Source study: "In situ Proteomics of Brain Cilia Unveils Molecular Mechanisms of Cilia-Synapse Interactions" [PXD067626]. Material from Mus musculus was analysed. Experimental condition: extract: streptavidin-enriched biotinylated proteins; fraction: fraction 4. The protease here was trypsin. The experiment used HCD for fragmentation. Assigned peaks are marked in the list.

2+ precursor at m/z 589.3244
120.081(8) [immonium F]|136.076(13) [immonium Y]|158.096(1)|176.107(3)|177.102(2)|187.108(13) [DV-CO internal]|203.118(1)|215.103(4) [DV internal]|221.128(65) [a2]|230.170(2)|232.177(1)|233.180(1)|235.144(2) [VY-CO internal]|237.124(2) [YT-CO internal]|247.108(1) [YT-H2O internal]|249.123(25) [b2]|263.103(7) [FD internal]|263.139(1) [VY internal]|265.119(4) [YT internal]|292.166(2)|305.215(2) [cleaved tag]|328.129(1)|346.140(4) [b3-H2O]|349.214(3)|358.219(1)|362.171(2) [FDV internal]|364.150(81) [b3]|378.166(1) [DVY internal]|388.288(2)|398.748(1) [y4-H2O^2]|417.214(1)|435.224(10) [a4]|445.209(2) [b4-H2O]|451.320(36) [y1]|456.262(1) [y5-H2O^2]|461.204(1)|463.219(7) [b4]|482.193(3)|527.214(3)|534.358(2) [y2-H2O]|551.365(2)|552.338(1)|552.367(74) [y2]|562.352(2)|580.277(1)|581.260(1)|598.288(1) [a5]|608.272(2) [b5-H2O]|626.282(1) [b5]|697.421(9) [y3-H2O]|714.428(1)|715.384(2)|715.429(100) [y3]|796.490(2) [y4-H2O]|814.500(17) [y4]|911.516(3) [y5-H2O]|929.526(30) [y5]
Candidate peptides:
* TFDVYTK(tmtpro) (prob. 0.99)
Mods: a TMTpro tag on K7
Formula: C49[13C]7H85N9[15N]2O16
Share of listed intensity explained: 93%
Cleavages seen: 5 of 6
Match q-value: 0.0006
Protein match: Protein SCAI (Scai, Q8C8N2)
Measured neutral mass: 1176.634 Da